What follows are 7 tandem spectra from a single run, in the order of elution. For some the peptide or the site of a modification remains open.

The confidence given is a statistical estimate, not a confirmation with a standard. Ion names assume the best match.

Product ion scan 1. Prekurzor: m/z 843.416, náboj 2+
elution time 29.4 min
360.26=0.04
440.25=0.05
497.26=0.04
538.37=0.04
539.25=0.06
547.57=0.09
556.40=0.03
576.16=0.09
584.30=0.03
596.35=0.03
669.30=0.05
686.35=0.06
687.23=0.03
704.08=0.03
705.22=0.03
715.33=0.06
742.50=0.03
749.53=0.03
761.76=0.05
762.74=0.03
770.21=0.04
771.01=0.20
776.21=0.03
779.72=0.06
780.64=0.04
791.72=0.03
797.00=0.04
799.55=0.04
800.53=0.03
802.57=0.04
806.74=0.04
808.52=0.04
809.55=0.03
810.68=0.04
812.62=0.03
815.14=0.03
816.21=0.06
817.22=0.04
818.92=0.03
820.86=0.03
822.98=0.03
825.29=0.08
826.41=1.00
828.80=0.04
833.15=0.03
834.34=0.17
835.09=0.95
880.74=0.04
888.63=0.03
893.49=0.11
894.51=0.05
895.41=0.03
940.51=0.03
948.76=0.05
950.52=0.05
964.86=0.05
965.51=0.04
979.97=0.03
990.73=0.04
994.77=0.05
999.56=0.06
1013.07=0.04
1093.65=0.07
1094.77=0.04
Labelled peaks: 440.25 = y3+ +HRK | 539.25 = y4+ +V | 893.49 = y8+ | 1093.65 = y10+ +EA | 547.57 = y10++ | 576.16 = b4-NH3+ | 776.21 = b6-NH3+ | 834.34 = p-H2O++ | 894.51 = y8+ iso1 | 1094.77 = y10+ iso1
ID: QE[Carbamidomethyl]YDEAGPSIVHRK
Assignment confidence: 45%
Alternative assignments: [Carbamidomethyl]-QEYDEAGPSIVHRK (20%); QEYD[Carbamidomethyl]EAGPSIVHRK (10%)

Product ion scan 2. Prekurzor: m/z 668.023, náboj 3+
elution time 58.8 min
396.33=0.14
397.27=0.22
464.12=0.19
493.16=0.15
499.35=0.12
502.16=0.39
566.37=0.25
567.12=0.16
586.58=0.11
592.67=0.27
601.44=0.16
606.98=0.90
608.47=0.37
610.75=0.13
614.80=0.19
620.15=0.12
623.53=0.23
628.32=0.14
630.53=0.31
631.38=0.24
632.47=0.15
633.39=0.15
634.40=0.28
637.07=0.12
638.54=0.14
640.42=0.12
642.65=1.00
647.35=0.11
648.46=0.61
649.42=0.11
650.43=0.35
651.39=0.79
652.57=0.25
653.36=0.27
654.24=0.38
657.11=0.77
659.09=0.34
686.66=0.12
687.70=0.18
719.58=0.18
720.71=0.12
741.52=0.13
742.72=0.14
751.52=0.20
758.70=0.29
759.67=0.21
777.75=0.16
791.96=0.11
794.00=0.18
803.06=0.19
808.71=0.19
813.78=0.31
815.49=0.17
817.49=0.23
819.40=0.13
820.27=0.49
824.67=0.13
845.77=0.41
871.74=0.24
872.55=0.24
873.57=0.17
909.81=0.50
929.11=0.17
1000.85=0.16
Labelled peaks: 630.53 = y5+ | 758.70 = y6+ +Q | 871.74 = y7+ +L | 1000.85 = y8+ +E | 659.09 = y10++ +KM[Carbamidomethyl] | 845.77 = y13++ +DEE | 909.81 = y14++ +K | 606.98 = y14+++ | 502.16 = b8++ | 566.37 = b9++ +E | 751.52 = b12++ +LQE
ID: ALKDEEKM[Carbamidomethyl]ELQEIQLK
Assignment confidence: 30%
Alternative assignments: ALKD[Carbamidomethyl]EEKMELQEIQLK (15%); ALKDEEK[Carbamidomethyl]MELQEIQLK (10%); ALK[Carbamidomethyl]DEEKMELQEIQLK (5%)

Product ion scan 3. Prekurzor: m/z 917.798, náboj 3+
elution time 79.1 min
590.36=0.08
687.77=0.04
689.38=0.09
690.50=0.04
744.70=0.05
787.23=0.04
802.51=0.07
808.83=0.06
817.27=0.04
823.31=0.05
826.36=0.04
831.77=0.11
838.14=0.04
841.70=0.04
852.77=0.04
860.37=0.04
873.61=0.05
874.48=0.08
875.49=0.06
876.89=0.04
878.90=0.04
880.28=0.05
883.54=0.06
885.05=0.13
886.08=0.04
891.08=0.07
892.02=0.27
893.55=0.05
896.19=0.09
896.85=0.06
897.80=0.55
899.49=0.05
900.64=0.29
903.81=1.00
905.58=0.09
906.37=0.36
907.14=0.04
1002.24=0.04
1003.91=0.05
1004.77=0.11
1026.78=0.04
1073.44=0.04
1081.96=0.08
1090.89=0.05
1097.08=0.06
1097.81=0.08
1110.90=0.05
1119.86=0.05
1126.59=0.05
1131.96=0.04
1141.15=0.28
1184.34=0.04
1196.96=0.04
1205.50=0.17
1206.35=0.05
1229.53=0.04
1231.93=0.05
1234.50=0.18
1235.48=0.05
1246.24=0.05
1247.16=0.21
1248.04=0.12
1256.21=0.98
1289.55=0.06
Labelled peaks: 590.36 = y5+ | 802.51 = y7+ +LV | 873.61 = y8+ +A | 1097.08 = y19++ | 1205.50 = y21++ +ES | 689.38 = y6+ or b12++ | 874.48 = b8-H2O+ or y23-H2O+++
ID: LQTESGEFSR[Deamidated]QLDEKEALVSQLSR
Assignment confidence: 55%
Alternative assignments: LQTESGEFSRQ[Deamidated]LDEKEALVSQLSR (40%)
Protein: Myosin-2 (Myh2, G3UW82)
Protein's organism: Mus musculus

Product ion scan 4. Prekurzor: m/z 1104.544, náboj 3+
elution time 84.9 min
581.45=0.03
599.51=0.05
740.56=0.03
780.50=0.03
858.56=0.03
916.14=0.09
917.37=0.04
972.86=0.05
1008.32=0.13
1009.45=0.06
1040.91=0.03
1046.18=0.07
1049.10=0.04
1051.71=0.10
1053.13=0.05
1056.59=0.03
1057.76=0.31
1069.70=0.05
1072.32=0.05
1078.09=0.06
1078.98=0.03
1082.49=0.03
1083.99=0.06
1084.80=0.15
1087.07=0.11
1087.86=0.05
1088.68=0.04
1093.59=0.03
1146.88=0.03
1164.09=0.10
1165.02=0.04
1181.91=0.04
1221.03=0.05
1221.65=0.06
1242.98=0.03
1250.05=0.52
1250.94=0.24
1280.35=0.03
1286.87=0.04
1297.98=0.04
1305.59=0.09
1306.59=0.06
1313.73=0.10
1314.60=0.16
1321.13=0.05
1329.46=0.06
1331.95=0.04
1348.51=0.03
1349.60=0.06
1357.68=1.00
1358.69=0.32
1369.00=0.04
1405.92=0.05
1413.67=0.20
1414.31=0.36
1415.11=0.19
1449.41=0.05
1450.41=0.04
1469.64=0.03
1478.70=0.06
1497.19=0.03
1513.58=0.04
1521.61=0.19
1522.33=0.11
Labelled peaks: 858.56 = y15++ | 916.14 = y16++ +D | 1008.32 = y18++ +AI | 1057.76 = y19++ +V | 1221.03 = y22++ +DLV | 1250.05 = y23++ +G | 1313.73 = y24++ +Q | 1413.67 = y26++ +LS | 1521.61 = y28++ +SQ | 599.51 = b6+ | 1305.59 = b25++ | 1082.49 = b11-NH3+
ID: AAQSQLSQGDLVVAIDGVNTDTMTH[Carbamidomethyl]LEAQNK
Assignment confidence: 10%
Alternative assignments: AAQSQLSQGDLVVAIDGVNTDTM[Carbamidomethyl]THLEAQNK (10%); AAQSQLSQGDLVVAIDGVNTD[Carbamidomethyl]TMTHLEAQNK (10%)

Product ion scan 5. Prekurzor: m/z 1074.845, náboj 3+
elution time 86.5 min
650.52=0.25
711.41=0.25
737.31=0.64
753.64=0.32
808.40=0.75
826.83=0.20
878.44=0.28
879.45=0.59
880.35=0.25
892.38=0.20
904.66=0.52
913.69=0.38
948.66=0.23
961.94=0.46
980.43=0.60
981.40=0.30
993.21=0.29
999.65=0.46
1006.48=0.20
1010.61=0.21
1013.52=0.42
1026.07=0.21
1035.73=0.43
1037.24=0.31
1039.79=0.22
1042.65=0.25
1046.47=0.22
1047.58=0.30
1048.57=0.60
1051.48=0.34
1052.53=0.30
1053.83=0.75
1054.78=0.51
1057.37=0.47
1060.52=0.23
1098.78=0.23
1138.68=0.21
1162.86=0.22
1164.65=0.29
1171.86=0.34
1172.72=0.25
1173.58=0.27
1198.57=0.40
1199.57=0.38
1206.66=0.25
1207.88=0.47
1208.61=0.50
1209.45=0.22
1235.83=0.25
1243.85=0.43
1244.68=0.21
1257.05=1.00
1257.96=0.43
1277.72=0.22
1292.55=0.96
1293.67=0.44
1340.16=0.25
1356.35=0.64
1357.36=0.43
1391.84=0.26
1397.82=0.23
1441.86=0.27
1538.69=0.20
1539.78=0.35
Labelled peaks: 737.31 = y7+ | 808.40 = y8+ +A | 879.45 = y9+ +A | 980.43 = y10+ +T | 1051.48 = y11+ +A | 1198.57 = y12+ +M[Oxidation] | 1206.66 = b9+ | 1277.72 = b10+ +A | 753.64 = b12++ +LD | 826.83 = b13++ +F | 948.66 = b15++ +EN | 1207.88 = b20++ | 1243.85 = b21++ +A | 1538.69 = b27++ | 880.35 = y9+ iso1 | 981.40 = y10+ iso1
ID: DIK[Carbamidomethyl]EKLC[Carbamidomethyl]YVALDFENEM[Oxidation]ATAASSSSLEK
Assignment confidence: 20%
Alternative assignments: DIKEK[Carbamidomethyl]LC[Carbamidomethyl]YVALDFENEM[Oxidation]ATAASSSSLEK (15%); D[Carbamidomethyl]IKEKLC[Carbamidomethyl]YVALDFENEM[Oxidation]ATAASSSSLEK (10%); DIKE[Carbamidomethyl]KLC[Carbamidomethyl]YVALDFENEM[Oxidation]ATAASSSSLEK (10%)

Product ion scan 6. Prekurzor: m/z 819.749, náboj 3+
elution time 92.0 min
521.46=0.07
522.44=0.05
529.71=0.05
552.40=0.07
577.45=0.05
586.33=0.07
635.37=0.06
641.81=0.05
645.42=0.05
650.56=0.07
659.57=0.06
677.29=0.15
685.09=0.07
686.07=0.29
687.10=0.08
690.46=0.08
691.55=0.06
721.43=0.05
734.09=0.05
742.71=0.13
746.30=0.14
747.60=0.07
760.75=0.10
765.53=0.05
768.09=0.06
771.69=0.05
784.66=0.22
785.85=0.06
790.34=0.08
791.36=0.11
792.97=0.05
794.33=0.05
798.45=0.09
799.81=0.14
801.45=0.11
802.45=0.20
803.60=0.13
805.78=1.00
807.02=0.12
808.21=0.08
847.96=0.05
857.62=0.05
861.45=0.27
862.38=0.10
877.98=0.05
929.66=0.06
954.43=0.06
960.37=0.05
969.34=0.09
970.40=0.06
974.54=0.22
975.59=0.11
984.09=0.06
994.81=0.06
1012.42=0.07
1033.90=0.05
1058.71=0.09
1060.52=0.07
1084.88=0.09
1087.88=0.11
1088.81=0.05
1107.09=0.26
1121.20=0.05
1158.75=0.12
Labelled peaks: 746.30 = y6+ | 861.45 = y7+ +D | 974.54 = y8+ +I | 1158.75 = y10+ +AL | 798.45 = b6+ | 929.66 = b7+ +M | 1058.71 = b8+ +E | 650.56 = b10++ +LQ | 686.07 = b11++ +A | 742.71 = b12++ +L | 552.40 = b4-H2O+ | 862.38 = y7+ iso1 | 975.59 = y8+ iso1
ID: [Carbamyl]-RQNKDLMELQALIDSHFEAR
Assignment confidence: 60%
Alternative assignments: RQNK[Carbamyl]DLMELQALIDSHFEAR (15%)

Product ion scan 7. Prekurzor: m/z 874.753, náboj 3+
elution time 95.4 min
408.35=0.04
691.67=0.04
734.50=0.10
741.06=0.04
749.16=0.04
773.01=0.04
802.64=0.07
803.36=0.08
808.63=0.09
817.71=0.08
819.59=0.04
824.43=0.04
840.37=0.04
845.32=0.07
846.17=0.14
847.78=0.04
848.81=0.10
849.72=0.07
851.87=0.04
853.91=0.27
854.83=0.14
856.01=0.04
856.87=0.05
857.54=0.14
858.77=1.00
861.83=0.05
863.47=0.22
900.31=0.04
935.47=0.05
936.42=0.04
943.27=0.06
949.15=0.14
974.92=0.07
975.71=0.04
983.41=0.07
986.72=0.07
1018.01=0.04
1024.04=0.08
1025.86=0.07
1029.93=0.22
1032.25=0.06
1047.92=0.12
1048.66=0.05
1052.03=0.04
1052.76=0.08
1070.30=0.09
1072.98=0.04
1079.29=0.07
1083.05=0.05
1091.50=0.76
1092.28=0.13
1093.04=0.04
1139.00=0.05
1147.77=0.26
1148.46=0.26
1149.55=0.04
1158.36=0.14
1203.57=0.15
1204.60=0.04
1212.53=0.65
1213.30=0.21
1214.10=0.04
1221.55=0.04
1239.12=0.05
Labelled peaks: 1047.92 = y16++ | 1091.50 = y17++ +S | 1147.77 = y18++ +L | 1212.53 = y19++ +E | 856.87 = b14++ | 1052.03 = b17++ +KFD | 808.63 = y19+++ or y13-H2O++
ID: AQELSEW[Dioxidation]IHQLESEKFDLMEK
Assignment confidence: 30%

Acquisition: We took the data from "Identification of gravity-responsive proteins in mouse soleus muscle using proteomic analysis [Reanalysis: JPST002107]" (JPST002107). The sample was obtained from Mus musculus. Conditions of this sample: strain: C57BL/6J; material: soleus muscle; treatment: hypergravity. Digestion protease: trypsin. Spectra from LTQ Orbitrap Elite. Fragment m/z values are accurate only to about 0.5.